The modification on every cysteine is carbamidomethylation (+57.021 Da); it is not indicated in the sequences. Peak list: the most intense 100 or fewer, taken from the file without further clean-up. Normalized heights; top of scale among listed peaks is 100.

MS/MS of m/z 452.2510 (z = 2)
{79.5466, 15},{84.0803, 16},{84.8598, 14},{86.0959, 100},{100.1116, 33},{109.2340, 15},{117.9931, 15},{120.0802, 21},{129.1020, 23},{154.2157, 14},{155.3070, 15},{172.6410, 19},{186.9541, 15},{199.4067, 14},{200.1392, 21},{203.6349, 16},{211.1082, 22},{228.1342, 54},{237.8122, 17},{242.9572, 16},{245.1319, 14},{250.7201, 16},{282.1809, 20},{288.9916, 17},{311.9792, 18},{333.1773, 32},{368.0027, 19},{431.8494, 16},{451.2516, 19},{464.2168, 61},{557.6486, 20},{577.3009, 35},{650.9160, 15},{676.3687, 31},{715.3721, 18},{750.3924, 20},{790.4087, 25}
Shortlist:
  LNVLMGEK | 99%
Modifications: none | Elemental formula: C39H70N10O12S | Calculated monoisotopic mass: 902.4895 Da | Error: -2.3 ppm | Neutral mass: 902.487 Da
Identified fragments: imm K-17 = 84.0803 | imm L/I = 86.0959 | y1-18 = 129.1020 | a2 = 200.1392 | b2-17 = 211.1082 | b2 = 228.1342 | LM internal = 245.1319 | y3 = 333.1773 | y4 = 464.2168 | y5 = 577.3009 | y6 = 676.3687 | y7 = 790.4087

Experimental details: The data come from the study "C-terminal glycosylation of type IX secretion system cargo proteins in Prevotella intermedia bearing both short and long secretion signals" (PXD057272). The sample was obtained from Prevotella intermedia ATCC 25611 = DSM 20706. Conditions of this sample: strain: ATCC 25611; medium: brain-heart infusion and tryptic soy broth with hemin, vitamin K and cysteine; time: 24 h growth. The digestion used trypsin. These spectra were measured on Orbitrap Fusion Lumos.